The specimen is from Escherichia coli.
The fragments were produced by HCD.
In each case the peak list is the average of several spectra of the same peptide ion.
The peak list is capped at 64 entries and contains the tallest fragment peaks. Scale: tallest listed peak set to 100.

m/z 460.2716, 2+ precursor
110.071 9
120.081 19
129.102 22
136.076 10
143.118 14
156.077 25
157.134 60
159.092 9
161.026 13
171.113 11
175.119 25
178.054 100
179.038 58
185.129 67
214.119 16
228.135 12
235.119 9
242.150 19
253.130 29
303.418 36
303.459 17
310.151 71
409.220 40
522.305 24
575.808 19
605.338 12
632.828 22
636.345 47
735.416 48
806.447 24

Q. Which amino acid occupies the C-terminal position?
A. Histidine, H.

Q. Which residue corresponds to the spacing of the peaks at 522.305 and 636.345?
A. They sit 114.040 apart, and that matches asparagine (N) (residue mass 114.043).

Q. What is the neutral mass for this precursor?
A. Taking the proton mass 1.00728 off the m/z and then multiplying by 2 gives 918.529 Da.

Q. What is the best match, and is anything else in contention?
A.
1. LAVNLVGPH | 99%

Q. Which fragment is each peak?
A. 110.071: immonium H; 143.118: internal AV-CO; 156.077: y1+; 157.134: a2+; 171.113: internal AV; 185.129: b2+; 214.119: internal VN; 228.135: internal NL; 235.119: y2-H2O+; 253.130: y2+; 310.151: y3+; 409.220: y4+; 522.305: y5+; 636.345: y6+; 735.416: y7+; 806.447: y8+

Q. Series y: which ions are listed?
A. y1, y2, y3, y4, y5, y6, y7 and y8.

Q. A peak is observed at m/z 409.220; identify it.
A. The peak at m/z 409.220 comes from y4+, that is, the last 4 residues (VGPH), charge 1+.

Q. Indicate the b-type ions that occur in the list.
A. b2.